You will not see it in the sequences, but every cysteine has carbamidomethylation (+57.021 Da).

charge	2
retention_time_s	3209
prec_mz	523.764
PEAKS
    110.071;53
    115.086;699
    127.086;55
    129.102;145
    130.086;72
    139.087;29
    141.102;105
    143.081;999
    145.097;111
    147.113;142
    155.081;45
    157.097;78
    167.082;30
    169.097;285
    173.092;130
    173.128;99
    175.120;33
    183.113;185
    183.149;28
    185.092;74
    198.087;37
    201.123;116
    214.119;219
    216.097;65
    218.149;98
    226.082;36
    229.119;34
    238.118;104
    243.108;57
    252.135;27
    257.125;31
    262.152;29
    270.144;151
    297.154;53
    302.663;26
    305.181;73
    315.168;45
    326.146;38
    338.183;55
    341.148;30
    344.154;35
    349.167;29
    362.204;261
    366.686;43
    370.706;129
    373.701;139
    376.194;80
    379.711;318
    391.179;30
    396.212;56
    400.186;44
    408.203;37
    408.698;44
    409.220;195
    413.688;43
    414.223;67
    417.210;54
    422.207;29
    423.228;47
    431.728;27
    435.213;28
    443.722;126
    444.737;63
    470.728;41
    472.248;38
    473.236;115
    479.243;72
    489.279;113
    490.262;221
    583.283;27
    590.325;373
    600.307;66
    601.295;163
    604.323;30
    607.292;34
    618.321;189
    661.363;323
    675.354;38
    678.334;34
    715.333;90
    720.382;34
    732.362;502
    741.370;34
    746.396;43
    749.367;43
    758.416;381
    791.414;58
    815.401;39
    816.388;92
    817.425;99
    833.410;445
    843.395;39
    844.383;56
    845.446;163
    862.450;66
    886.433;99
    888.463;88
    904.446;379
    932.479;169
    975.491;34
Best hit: AAATNQQGSAK, 99%
Chemical formula: C41H71N15O17; Monoisotopic mass: 1045.5152 Da; Backbone bonds with an ion: 10 of 10; Protein match: F-box-like/WD repeat-containing protein TBL1XR1 (Tbl1xr1, Q8BHJ5); Position in protein: 115-125; Species: Mus musculus; Neutral mass: 1045.513 Da; Cleavage: one end was not made by the enzyme; Order taken from the database: none
What each peak is: 115.09: a2, 129.10: y1-H2O, 130.09: y1-NH3, 143.08: b2, 145.10: AT-CO internal, 147.11: y1, 155.08: AT-H2O internal, 173.09: AT internal, 198.09: TN-H2O internal, 201.12: y2-NH3, 214.12: b3, 216.10: TN internal, 218.15: y2, 243.11: NQ internal, 257.13: QQ internal, 297.15: b4-H2O, 305.18: y3, 315.17: b4, 326.15: TNQ-H2O internal, 344.15: TNQ internal, 362.20: y4, 366.69: y7++, 408.20: y8-H2O++, 408.70: y8-NH3++, 417.21: y8++, 443.72: y9-H2O++, 472.25: y5-H2O, 473.24: y5-NH3, 479.24: y10-H2O++, 490.26: y5, 600.31: y6-H2O, 601.30: y6-NH3, 618.32: y6, 715.33: y7-NH3, 732.36: y7, 815.40: y8-H2O, 816.39: y8-NH3, 833.41: y8, 886.43: y9-H2O, 904.45: y9, 975.49: y10

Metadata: Source organism: Mus musculus. Recorded for this sample: strain: Flp-In T-REx 293; material: cells; genotype: TBLR1 knockout; treatment: bait: wild-type TBLR1-mCherry. For digestion, trypsin was used. Precursor fragmentation: HCD.